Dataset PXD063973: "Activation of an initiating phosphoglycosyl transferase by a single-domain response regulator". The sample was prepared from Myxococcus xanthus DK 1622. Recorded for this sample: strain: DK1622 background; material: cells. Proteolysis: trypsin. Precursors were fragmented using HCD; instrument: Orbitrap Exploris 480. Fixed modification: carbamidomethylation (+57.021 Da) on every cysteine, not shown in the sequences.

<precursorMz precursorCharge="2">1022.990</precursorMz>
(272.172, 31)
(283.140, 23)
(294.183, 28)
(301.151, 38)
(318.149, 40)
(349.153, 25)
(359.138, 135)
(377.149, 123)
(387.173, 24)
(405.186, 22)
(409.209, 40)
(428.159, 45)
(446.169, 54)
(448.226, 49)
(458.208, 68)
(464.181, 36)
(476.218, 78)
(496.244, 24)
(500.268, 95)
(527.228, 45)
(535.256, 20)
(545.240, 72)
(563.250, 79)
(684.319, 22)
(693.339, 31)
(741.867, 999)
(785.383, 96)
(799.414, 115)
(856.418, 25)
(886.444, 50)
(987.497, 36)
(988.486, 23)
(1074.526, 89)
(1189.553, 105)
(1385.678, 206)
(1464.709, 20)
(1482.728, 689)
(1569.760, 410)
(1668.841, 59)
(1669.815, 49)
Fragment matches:
y2	272.172
PPV internal	294.183
SMV internal	318.149
a4	349.153
b4-H2O	359.138
b4	377.149
PPVD internal	409.209
a5	448.226
b5-H2O	458.208
b5	476.218
PPVDS internal	496.244
y4	500.268
a6	535.256
b6-H2O	545.240
b6	563.250
y13^2+	693.339
y14^2+	741.867
y15^2+	785.383
y7	799.414
b9	856.418
y8	886.444
y9	987.497
y10	1074.526
y11	1189.553
y13	1385.678
y14-H2O	1464.709
y14	1482.728
y15	1569.760
y16	1668.841
First choice: SASMVSPPVDSTSPTTPMPR
Estimated probability: 0.99
Calculated mass: 2043.9605 Da
Intensity explained: 91%
Protein's organism: Myxococcus xanthus
Measured neutral mass: 2043.965 Da
Residues the ladder does not order: S1-M4, P8-V9, P14-T16, P17-M18, P19-R20